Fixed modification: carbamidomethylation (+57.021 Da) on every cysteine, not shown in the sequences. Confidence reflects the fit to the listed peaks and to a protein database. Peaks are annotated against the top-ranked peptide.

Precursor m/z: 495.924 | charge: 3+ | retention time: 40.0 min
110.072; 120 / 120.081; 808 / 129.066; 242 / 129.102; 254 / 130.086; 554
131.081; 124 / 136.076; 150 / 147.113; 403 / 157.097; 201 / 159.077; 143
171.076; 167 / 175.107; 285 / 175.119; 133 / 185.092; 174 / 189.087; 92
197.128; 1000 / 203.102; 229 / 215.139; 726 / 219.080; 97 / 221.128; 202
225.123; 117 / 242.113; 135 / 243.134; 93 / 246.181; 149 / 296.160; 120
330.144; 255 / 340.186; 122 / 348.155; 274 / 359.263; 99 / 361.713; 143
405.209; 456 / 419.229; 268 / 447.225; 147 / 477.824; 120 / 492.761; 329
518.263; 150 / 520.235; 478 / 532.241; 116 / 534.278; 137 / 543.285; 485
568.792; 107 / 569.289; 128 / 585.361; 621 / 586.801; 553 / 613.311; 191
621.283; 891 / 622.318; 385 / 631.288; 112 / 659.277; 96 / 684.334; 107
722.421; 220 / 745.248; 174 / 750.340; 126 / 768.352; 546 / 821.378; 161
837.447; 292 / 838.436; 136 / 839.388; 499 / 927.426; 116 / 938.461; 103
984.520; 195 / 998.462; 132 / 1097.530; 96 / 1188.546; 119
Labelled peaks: y1 +K 147.113; y2 +V 246.181; y3 +L 359.263; y5 +PE 585.361; y6 +H 722.421; y6^2+ 361.713; y7 +D 837.447; y7^2+ 419.229; y8 +F 984.520; y8^2+ 492.761; y9^2+ +T 543.285; y10^2+ +S 586.801; y11^2+ +A 622.318; b2 +EI 243.134; b9 998.462; y1-H2O 129.102; y1-NH3 130.086; y9-H2O^2+ 534.278; y11-H2O^2+ 613.311; b2-H2O 225.123; b3-H2O 296.160; a2 215.139; internal-AS-CO 131.081; internal-AS 159.077; internal-ST-H2O 171.076; internal-ST 189.087; internal-PEL 340.186; imm. H 110.072; imm. F 120.081
First choice: EIASTFDHPELVK
Assignment confidence: confident
Mods: none; Explained intensity: 49%; Source protein: T-complex protein 1 subunit beta (CCT2, P78371); Position in protein: 330-342; Taxon: Homo sapiens; Precursor neutral mass: 1484.750 Da; Order not fixed by the main ion series: E1-I2

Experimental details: Species of origin: Homo sapiens. Fragmentation technique: HCD.